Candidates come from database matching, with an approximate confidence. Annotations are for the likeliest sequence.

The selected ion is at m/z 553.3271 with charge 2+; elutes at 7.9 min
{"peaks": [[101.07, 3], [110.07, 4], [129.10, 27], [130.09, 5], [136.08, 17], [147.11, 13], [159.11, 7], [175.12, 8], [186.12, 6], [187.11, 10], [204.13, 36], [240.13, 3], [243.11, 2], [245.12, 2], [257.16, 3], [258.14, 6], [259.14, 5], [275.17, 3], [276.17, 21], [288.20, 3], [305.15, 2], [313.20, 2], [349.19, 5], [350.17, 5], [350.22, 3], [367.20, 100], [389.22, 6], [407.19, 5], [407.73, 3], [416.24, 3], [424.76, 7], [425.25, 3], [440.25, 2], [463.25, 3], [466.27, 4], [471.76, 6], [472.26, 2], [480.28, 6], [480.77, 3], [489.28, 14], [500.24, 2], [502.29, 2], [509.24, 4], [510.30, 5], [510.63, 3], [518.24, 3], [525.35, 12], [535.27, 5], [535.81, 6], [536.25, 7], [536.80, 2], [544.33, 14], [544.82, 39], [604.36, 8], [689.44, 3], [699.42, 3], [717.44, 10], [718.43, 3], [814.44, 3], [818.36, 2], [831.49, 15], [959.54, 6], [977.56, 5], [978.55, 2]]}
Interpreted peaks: y1 147.11 | y2 275.17 | y3 389.22 | y4 502.29 | b3 313.20 | b5 604.36 | b6 717.44 | b7 831.49 | b7(2+) 416.24 | b8 959.54 | b8(2+) 480.28 | y1-17 130.09 | y2-18 257.16 | y2-17 258.14 | b6-18 699.42 | b6-18(2+) 350.22 | b7-17 814.44 | b7-17(2+) 407.73 | b8-17(2+) 471.76 | a2 129.10 | a6 689.44 | prec-18(2+) 544.33 | prec-17(2+) 544.82 | imm. Q 101.07 | imm. Y 136.08
Best match: VGRYKINQK
Conf.: 99%
Elemental formula: C49H84N16O13; Theoretical neutral mass: 1104.6404 Da; Mass error: -0.7 ppm; Cleavages seen: 5 of 8; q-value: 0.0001

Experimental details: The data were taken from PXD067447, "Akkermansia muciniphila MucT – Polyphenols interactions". Species of origin: Akkermansia muciniphila ATCC BAA-835. Sample details: strain: MucT (ATCC BAA-835); material: cells; medium: basal medium; treatment: vehicle control; time: 21 h. The proteins were cleaved with trypsin. Instrument: Orbitrap Exploris 480, HCD.